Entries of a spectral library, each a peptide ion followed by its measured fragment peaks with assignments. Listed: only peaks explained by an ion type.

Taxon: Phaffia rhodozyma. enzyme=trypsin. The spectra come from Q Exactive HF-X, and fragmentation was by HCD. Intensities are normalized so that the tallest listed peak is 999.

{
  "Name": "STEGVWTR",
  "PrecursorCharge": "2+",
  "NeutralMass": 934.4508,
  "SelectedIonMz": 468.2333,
  "peaks": [[158.092, 61, "y1-NH3"], [159.091, 87, "Imm-W"], [161.092, 440, "a2"], [171.076, 360, "b2-H2O"], [175.119, 448, "y1"], [189.087, 369, "b2"], [203.103, 80, "int. TE-CO"], [213.087, 52, "int. TE-H2O"], [231.098, 66, "int. TE"], [259.140, 50, "y2-NH3"], [276.167, 180, "y2"], [300.119, 116, "b3-H2O"], [357.139, 49, "b4-H2O"], [445.219, 79, "y3-NH3"], [459.228, 73, "precursor-H2O++"], [462.246, 536, "y3"], [561.314, 151, "y4"], [618.335, 995, "y5"], [729.367, 147, "y6-H2O"], [747.378, 999, "y6"]]
}
ID confidence: 0.99

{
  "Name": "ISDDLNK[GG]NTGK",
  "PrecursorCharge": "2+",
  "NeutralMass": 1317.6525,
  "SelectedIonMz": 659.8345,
  "peaks": [[129.102, 639, "y1-H2O"], [173.128, 756, "a2"], [201.124, 463, "b2"], [204.134, 394, "y2"], [305.181, 398, "y3"], [318.093, 367, "int. SDD"], [419.224, 489, "y4"], [431.177, 563, "b4"], [603.292, 372, "y10++"], [775.405, 986, "y6"], [888.486, 338, "y7"], [1003.515, 404, "y8"], [1118.540, 486, "y9"], [1205.574, 999, "y10"]]
}
ID confidence: 0.99